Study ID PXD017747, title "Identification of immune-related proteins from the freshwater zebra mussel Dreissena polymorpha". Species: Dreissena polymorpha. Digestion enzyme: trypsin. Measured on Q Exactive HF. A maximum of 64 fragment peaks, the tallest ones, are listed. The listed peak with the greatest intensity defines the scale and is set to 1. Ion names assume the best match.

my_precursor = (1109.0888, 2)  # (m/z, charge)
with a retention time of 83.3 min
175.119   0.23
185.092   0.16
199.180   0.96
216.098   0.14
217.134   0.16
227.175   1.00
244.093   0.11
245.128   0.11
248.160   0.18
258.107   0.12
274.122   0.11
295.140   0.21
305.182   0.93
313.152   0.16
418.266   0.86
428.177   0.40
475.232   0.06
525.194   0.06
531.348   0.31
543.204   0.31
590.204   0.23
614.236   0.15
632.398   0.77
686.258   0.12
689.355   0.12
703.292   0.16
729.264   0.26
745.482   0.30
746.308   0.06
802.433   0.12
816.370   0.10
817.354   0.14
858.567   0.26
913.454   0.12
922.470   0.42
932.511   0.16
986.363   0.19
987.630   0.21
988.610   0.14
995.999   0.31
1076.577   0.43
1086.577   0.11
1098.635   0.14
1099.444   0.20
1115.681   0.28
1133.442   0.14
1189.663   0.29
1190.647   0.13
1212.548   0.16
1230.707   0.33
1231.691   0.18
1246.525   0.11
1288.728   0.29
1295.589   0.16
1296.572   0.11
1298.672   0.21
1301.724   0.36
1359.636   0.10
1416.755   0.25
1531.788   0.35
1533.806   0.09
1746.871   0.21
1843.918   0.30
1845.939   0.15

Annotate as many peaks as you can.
{"185.092": "internal PS", "199.180": "a2", "216.098": "internal SQ", "217.134": "internal FP-CO", "227.175": "b2", "244.093": "internal QD", "245.128": "internal FP", "248.160": "y2", "258.107": "internal QE", "295.140": "internal PSQ-H2O", "305.182": "y3", "313.152": "internal PSQ", "418.266": "y4", "428.177": "internal PSQD", "531.348": "y5", "543.204": "internal PSQDD", "632.398": "y6", "745.482": "y7", "858.567": "y8", "913.454": "y17-H2O^2", "922.470": "y17^2", "995.999": "y18^2", "1098.635": "y10-NH3", "1115.681": "y10", "1212.548": "b11-H2O", "1230.707": "y11", "1301.724": "y12", "1416.755": "y13", "1531.788": "y14", "1746.871": "y16", "1843.918": "y17"}

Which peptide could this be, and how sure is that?
  IIFPSQDDADQELITIIGTK, 99%

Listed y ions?
y2, y3, y4, y5, y6, y7, y8, y10, y11, y12, y13, y14, y16, y17 and y18.

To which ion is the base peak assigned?
Ion b2 is the peak at m/z 227.175: the first 2 residues (II), charge 1+.

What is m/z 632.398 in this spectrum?
At m/z 632.398 the ion is y6, which denotes the last 6 residues (TIIGTK), charge 1+.

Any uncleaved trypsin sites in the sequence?
No missed cleavages.